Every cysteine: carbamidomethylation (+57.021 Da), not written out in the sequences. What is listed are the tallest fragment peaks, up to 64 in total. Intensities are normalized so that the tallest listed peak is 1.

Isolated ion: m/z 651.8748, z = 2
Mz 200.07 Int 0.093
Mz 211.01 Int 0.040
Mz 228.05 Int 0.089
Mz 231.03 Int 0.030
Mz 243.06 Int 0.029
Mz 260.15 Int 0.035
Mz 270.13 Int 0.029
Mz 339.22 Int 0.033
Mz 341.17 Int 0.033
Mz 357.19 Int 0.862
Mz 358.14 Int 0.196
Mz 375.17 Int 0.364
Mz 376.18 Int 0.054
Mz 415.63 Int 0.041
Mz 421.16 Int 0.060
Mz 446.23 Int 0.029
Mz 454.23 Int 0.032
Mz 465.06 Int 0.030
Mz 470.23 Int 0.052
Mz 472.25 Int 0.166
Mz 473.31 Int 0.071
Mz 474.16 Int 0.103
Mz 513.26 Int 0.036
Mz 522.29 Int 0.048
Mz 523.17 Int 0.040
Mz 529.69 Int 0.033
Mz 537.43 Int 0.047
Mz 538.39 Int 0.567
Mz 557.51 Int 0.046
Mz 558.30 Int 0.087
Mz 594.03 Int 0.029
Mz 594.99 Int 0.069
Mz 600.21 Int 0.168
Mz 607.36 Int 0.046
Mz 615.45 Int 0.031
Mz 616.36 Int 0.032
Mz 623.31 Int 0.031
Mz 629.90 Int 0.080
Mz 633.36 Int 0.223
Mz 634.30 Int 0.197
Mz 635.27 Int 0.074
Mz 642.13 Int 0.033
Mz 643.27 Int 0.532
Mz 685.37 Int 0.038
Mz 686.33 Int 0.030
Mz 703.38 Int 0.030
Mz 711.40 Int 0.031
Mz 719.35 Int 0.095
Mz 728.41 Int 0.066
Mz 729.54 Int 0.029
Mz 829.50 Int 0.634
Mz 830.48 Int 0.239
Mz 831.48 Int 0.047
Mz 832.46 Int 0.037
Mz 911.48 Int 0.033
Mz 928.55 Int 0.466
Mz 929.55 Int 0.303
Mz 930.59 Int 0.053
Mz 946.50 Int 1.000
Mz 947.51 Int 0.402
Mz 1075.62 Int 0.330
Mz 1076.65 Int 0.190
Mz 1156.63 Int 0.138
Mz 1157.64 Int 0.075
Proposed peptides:
#1 NLFVTQKDPIK (0.99)
Modified residues: none
Calculated monoisotopic mass: 1301.7343 Da
Matched intensity: 81%
Bond coverage: 10 of 10
Protein: DUF47 domain-containing protein (HNR31_002399, A0A7V9Z7X2)
Position in protein: 163-173
Taxon: Thermaerobacillus caldiproteolyticus
Stretches of unproven order: none
What each peak is: 200.07 [a2] | 211.01 [b2-NH3] | 228.05 [b2] | 243.06 [y2-NH3] | 260.15 [y2] | 339.22 [y3-H2O] | 357.19 [y3] | 375.17 [b3] | 376.18 [b3 isotope] | 446.23 [a4] | 454.23 [y4-H2O] | 472.25 [y4] | 473.31 [y4 isotope] | 474.16 [b4] | 538.39 [y9²⁺] | 558.30 [b5-NH3] | 594.99 [y10²⁺] | 600.21 [y5] | 643.27 [parent-H2O²⁺] | 685.37 [b6-H2O] | 703.38 [b6] | 711.40 [y6-NH3] | 728.41 [y6] | 729.54 [y6 isotope] | 829.50 [y7] | 830.48 [y7 isotope] | 831.48 [b7] | 911.48 [y8-NH3] | 928.55 [y8] | 929.55 [y8 isotope] | 946.50 [b8] | 947.51 [b8 isotope] | 1075.62 [y9] | 1076.65 [y9 isotope] | 1156.63 [b10] | 1157.64 [b10 isotope]

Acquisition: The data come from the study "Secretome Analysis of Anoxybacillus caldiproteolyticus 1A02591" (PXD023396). Sample source (organism): Thermaerobacillus caldiproteolyticus. Recorded for this sample: strain: 1A02591; material: culture supernatant (secretome); medium: casein medium (0.3% casein, 0.2% yeast extract, artificial seawater, pH 7.5); time: 12 h growth at 55°C; extract: TCA/acetone precipitated proteins, trypsin digest; genome: JAEILW000000000. Enzyme used for proteolysis: trypsin. Acquisition: CID on LTQ Orbitrap Elite. The fragment scans are low resolution (about ±0.5 m/z).